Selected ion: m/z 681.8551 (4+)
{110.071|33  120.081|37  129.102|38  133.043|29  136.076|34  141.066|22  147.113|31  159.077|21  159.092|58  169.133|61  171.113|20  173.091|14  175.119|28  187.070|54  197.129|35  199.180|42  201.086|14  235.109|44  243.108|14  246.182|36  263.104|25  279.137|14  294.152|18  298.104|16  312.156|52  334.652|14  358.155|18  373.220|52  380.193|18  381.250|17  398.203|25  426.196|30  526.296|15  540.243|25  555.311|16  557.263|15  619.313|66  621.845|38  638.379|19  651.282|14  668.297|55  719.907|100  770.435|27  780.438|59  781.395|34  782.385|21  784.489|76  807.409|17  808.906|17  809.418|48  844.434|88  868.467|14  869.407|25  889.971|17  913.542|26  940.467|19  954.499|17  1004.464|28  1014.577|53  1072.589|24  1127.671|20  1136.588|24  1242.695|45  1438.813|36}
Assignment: ADGTVNQIEGEATPVN(+0.98)LTEPAKLEVK
Confidence in the match: good, 90%
Close rivals: none close
Mods: deamidation on N16
Calculated monoisotopic mass: 2723.3865 Da
Precursor error: +1.8 ppm
Matched intensity: 40%
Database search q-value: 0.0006
Species: Homo sapiens
Observed mass: 2723.391 Da
Explained peaks:
{110.071|33(n/a)  120.081|37(n/a)  129.102|38(y1-H2O)  133.043|29(n/a)  136.076|34(n/a)  141.066|22(n/a)  147.113|31(y1)  159.077|21(a2)  159.092|58(n/a)  169.133|61(n/a)  171.113|20(n/a)  173.091|14(n/a)  175.119|28(n/a)  187.070|54(b2)  197.129|35(n/a)  199.180|42(n/a)  201.086|14(n/a)  235.109|44(n/a)  243.108|14(n/a)  246.182|36(y2)  263.104|25(n/a)  279.137|14(n/a)  294.152|18(n/a)  298.104|16(n/a)  312.156|52(internal-PVN(+0.98))  334.652|14(n/a)  358.155|18(n/a)  373.220|52(n/a)  380.193|18(n/a)  381.250|17(n/a)  398.203|25(n/a)  426.196|30(b5-H2O)  526.296|15(n/a)  540.243|25(b6-H2O)  555.311|16(n/a)  557.263|15(n/a)  619.313|66(n/a)  621.845|38(y11^2)  638.379|19(n/a)  651.282|14(n/a)  668.297|55(b7-H2O)  719.907|100(y13^2)  770.435|27(y14^2)  780.438|59(n/a)  781.395|34(b8-H2O)  782.385|21(n/a)  784.489|76(y7)  807.409|17(n/a)  808.906|17(n/a)  809.418|48(n/a)  844.434|88(n/a)  868.467|14(n/a)  869.407|25(n/a)  889.971|17(y17-H2O^2)  913.542|26(y8)  940.467|19(n/a)  954.499|17(y18-H2O^2)  1004.464|28(n/a)  1014.577|53(y9)  1072.589|24(n/a)  1127.671|20(y10)  1136.588|24(n/a)  1242.695|45(y11)  1438.813|36(y13)}

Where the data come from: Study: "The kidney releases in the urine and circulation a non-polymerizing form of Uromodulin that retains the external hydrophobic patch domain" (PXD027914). Species sampled: Homo sapiens. Experimental condition: material: urine; method: Orbitrap Exploris 480, FAIMS 3 compensation voltages, 180 min gradient. Digestion enzyme: trypsin. The technique used to fragment the peptides was HCD.